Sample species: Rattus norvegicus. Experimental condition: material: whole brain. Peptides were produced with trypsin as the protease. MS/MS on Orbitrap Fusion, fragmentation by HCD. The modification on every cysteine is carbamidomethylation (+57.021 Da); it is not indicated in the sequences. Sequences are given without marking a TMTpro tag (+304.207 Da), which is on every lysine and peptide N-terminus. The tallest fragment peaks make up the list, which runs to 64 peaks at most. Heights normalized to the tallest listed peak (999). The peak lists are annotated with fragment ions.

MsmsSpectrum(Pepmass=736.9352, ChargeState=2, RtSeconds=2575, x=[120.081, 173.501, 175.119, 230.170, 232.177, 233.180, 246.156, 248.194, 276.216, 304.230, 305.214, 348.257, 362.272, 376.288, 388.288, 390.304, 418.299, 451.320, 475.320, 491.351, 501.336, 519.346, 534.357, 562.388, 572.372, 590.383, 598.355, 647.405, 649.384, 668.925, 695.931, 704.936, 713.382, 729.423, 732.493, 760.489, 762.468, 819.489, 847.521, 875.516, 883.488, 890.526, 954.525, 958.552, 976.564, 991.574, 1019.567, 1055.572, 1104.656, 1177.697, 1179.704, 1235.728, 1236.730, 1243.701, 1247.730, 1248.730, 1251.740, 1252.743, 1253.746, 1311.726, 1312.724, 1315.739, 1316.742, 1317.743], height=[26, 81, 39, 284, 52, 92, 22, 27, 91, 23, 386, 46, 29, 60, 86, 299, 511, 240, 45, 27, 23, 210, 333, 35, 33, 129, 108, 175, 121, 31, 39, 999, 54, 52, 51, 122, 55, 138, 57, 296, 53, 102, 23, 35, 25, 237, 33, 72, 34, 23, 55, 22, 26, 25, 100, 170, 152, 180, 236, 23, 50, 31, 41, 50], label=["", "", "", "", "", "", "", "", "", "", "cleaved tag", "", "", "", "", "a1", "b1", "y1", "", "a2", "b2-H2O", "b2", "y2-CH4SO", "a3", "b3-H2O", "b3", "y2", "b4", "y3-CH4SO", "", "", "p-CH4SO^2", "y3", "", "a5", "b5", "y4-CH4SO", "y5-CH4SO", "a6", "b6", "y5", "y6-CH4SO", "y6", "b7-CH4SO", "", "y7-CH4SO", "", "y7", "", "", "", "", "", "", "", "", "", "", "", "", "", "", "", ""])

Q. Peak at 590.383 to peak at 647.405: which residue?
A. Subtraction gives 57.022, which matches the residue mass of glycine (G) (57.021).

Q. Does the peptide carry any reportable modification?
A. Yes, this peptide has oxidation on M7.

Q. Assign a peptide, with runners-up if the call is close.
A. ITAGLDM(+15.99)K
Estimated probability: 99%